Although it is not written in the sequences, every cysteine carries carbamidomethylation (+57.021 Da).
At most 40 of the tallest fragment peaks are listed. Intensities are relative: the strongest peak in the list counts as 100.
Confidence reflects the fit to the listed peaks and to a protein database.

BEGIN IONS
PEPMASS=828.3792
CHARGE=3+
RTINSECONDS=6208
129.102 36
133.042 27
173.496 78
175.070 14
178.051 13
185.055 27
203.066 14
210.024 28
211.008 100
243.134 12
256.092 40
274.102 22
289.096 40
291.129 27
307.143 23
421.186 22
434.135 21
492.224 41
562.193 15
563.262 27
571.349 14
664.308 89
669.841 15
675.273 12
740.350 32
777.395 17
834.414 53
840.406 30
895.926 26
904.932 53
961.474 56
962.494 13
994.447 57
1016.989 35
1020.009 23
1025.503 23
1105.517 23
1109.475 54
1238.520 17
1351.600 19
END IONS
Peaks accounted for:
| m/z | ion |
|---|---|
| 307.143 | y2 |
| 421.186 | y3 |
| 492.224 | y4 |
| 563.262 | y5 |
| 664.308 | y6 |
| 777.395 | y7 |
| 834.414 | y8 |
| 994.447 | y9 |
| 1109.475 | y10 |
| 1238.520 | y11 |
| 1351.600 | y12 |
| 740.350 | y13(2+) |
| 840.406 | y15(2+) |
| 904.932 | y16(2+) |
| 961.474 | y17(2+) |
| 1025.503 | y18(2+) |
| 1105.517 | y19(2+) |
| 203.066 | b2 |
| 274.102 | b3 |
| 434.135 | b4 |
| 562.193 | b5 |
| 675.273 | b6 |
| 129.102 | y1-H2O |
| 895.926 | y16-H2O(2+) |
| 1016.989 | y18-NH3(2+) |
| 185.055 | b2-H2O |
| 256.092 | b3-H2O |
| 175.070 | a2 |
| 243.134 | internal LE |
| 289.096 | internal CQ |
| 133.042 | imm. C(cam) |
First choice: DSACQLESLKLEN[Deamidated]CGITAANCK
Estimated probability: 99%
Formula: C99H167N29O39S3
Calculated mass: 2482.1138 Da
Mass error: +0.8 ppm
Backbone bonds with an ion: 18 of 21
Organism: Mus musculus
Residues the ladder does not order: D1-S2, S8-L9, C21-K22

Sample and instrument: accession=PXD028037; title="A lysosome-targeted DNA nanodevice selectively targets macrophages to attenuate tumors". Taxonomy: Mus musculus. The enzyme used for digestion was trypsin. The instrument was Orbitrap Fusion Lumos, and the fragmentation method was HCD.